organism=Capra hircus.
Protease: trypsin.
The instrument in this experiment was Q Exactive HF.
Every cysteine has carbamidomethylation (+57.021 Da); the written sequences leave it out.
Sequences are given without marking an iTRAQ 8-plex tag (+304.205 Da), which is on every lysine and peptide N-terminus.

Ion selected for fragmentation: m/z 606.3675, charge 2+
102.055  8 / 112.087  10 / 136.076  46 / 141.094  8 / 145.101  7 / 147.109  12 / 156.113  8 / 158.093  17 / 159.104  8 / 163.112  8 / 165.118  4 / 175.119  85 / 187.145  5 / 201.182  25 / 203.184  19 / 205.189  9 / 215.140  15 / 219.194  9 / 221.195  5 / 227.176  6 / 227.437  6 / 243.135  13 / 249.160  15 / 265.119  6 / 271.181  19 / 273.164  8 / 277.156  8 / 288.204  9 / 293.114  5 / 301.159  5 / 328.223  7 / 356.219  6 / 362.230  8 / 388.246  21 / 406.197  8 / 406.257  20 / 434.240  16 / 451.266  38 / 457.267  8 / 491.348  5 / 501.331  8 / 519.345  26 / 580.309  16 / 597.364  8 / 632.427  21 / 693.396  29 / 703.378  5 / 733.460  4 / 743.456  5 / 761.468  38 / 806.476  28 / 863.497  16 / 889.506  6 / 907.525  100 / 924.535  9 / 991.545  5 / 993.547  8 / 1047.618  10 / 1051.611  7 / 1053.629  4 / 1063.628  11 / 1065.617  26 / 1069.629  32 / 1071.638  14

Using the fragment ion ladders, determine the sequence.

The precursor appears at m/z 606.3675 with charge 2+; its neutral mass is 1210.720 Da.

y ladder from the C-terminus, baseline water + proton = 19.018:
y1 175.119: +156.101 = R
y2 288.204: +113.085 = L/I
y3 451.266: +163.062 = Y
y4 580.309: +129.043 = E
y5 693.396: +113.087 = L/I
y6 806.476: +113.080 = L/I
Intact peptide (MH+) less the final y ion: 405.25 = T with the terminal +304.21

b ions: N-terminus first, starting mass one proton (1.007):
b1 406.257: +405.250 = T with the terminal +304.21
b2 519.345: +113.088 = L/I
b3 632.427: +113.082 = L/I
b4 761.468: +129.041 = E
b5 924.535: +163.067 = Y
Step from the last b ion to MH+ less water: 269.18 = maybe L/I + R; order not shown

The peptide matched here is TLLEYLR; its mass is calculated as 1210.723 Da. The ladders do not distinguish L from I.

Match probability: 99%
Explained peaks: [(175.119, "y1"), (288.204, "y2"), (451.266, "y3"), (580.309, "y4"), (693.396, "y5"), (806.476, "y6"), (406.257, "b1"), (519.345, "b2"), (632.427, "b3"), (761.468, "b4"), (924.535, "b5"), (158.093, "y1-NH3"), (434.240, "y3-NH3"), (501.331, "b2-H2O"), (743.456, "b4-H2O"), (491.348, "a2"), (597.364, "p-H2O++"), (215.140, "internal LE-CO"), (227.176, "internal LL"), (243.135, "internal LE"), (249.160, "internal YL-CO"), (265.119, "internal EY-CO"), (277.156, "internal YL"), (293.114, "internal EY"), (356.219, "internal LLE"), (406.197, "internal LEY"), (102.055, "E immonium"), (112.087, "R-NH3 immonium"), (136.076, "Y immonium")]